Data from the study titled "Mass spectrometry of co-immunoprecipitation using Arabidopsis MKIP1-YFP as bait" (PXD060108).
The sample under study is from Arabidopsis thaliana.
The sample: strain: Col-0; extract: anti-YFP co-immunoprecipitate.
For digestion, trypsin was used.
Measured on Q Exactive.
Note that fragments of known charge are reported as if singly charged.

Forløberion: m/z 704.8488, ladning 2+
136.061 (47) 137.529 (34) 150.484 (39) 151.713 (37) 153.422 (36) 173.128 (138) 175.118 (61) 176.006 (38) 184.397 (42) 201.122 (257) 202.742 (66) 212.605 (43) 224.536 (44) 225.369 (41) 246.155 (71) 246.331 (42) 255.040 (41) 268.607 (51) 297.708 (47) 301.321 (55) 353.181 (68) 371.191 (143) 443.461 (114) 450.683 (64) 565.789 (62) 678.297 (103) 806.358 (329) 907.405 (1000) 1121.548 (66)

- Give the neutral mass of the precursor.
  1407.683 Da = 2 × (m/z − 1.00728).

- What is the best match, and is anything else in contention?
  SLSTITQSSEEAR (99%)

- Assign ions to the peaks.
  173.128,a2
175.118,y1
201.122,b2
246.155,y2
371.191,b4-H2O
678.297,y6
806.358,y7
907.405,y8

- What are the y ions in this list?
  y1, y2, y6, y7 and y8.

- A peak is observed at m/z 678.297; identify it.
  At m/z 678.297: y6, corresponding to the last 6 residues (SSEEAR), charge 1+.

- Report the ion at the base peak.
  The ion observed at m/z 907.405 is y8. It represents the last 8 residues (TQSSEEAR), charge 1+.

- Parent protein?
  DEUBAD domain-containing protein (AXX17_At3g39690, A0A178VGC6), residues 1026 to 1038 (not unique: other genes encoding it, 3).